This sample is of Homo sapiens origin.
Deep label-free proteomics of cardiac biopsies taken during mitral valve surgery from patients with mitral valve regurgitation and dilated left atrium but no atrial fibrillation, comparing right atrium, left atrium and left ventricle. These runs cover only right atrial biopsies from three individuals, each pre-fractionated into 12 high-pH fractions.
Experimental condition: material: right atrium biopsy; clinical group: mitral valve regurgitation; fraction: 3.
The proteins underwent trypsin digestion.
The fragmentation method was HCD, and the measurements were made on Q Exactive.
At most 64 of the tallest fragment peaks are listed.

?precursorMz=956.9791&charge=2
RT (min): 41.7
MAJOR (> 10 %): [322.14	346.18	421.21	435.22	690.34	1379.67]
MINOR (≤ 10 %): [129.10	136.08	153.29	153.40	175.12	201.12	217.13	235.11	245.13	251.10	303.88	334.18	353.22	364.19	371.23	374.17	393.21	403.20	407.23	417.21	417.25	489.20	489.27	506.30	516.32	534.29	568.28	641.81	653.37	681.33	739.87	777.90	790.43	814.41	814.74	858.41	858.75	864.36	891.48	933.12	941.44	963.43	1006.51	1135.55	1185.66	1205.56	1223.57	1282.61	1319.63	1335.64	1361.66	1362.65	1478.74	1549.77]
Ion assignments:
- immonium Y, 136.08
- y1, 175.12
- b2, 201.12
- int(PF-CO), 217.13
- int(YA), 235.11
- int(PF), 245.13
- int(SY), 251.10
- int(SYA), 322.14
- int(YAV), 334.18
- b3-H2O, 346.18
- b3, 364.19
- int(PFE), 374.17
- a4, 407.23
- b4-H2O, 417.21
- y3, 417.25
- int(SYAV), 421.21
- b4, 435.22
- int(PFED), 489.20
- a5, 506.30
- y4, 516.32
- b5, 534.29
- y9^2, 568.28
- y10^2, 641.81
- y5, 653.37
- y11-H2O^2, 681.33
- y11^2, 690.34
- y12^2, 739.87
- y6, 790.43
- y7, 891.48
- y8, 1006.51
- y9, 1135.55
- y10, 1282.61
- y11-H2O, 1361.66
- y11-NH3, 1362.65
- y11, 1379.67
- y12, 1478.74
- y13, 1549.77
Best candidate: ISYAVPFEDTHHVLER (prob. 99%)
Molecular formula: C87H129N23O26
Precursor error: -2.2 ppm
Bond coverage: 13 of 15
Organism: Homo sapiens